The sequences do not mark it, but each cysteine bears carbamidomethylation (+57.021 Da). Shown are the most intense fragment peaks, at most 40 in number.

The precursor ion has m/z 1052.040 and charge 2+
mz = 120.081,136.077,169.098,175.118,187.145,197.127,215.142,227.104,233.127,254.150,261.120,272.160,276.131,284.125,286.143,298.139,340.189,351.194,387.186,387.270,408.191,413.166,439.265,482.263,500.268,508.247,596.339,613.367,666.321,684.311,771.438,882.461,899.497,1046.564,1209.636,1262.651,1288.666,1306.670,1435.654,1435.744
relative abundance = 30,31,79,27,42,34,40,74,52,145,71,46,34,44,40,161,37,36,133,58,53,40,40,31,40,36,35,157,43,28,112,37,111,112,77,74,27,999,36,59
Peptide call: ITGLDPAEPYFQGTPEIVR - 99%
Molecular formula: C96H147N23O30; Calculated monoisotopic mass: 2102.0684 Da; Explained intensity: 85%; Backbone bonds with an ion: 12 of 18; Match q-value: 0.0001; Protein match: Pancreatic triacylglycerol lipase (PNLIP, Q02157); Protein positions: 190-208; Observed mass: 2102.065 Da
Peak identities: {"Imm-F": 120.081, "Imm-Y": 136.077, "PA internal": 169.098, "y1+": 175.118, "a2+": 187.145, "b2-H2O+": 197.127, "b2+": 215.142, "EP internal": 227.104, "b3-H2O+": 254.150, "b3+": 272.160, "DPA internal": 284.125, "PAE internal": 298.139, "PEI internal": 340.189, "TGLD internal": 387.186, "y3+": 387.270, "PYF internal": 408.191, "DPAE internal": 413.166, "b5-H2O+": 482.263, "b5+": 500.268, "y5-NH3+": 596.339, "y5+": 613.367, "y7+": 771.438, "y8-NH3+": 882.461, "y8+": 899.497, "y9+": 1046.564, "y10+": 1209.636, "y11-H2O+": 1288.666, "y11+": 1306.670, "y12+": 1435.744}

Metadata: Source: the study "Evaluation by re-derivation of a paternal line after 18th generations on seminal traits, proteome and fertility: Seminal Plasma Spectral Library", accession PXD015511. Organism: Oryctolagus cuniculus. Sample details: strain: paternal line R; material: seminal plasma; extract: 1D SDS-PAGE gel slices, in-gel trypsin digest. Protein cleavage by trypsin. MS used: TripleTOF 5600.